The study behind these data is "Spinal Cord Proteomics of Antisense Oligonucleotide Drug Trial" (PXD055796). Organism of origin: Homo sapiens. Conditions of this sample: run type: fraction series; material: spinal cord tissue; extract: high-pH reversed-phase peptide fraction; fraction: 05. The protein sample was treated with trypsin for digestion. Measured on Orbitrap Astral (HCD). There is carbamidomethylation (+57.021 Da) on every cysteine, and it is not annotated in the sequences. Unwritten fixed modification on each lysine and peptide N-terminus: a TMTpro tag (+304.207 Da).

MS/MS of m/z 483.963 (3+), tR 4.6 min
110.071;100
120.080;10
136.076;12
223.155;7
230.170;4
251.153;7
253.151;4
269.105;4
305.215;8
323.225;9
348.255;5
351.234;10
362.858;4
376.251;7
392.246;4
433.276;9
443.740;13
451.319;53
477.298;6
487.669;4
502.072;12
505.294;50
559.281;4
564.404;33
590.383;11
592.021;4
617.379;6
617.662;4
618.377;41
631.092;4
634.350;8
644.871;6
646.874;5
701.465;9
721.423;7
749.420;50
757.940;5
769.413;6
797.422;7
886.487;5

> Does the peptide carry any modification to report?
No modification to report.

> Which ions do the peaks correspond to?
110.071  imm H
223.155  internal-HI-CO
251.153  internal-HI
269.105  internal-MH
305.215  whole tag
348.255  a1
351.234  y3²⁺
376.251  b1
443.740  b5²⁺
451.319  y1
477.298  a2
505.294  b2
564.404  y2
590.383  a3
618.377  b3
701.465  y3
721.423  a4
749.420  b4
886.487  b5

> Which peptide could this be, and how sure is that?
AEIMHIK
Certainty: 99%

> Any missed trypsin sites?
No missed sites.

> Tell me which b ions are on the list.
b1, b2, b3, b4 and b5.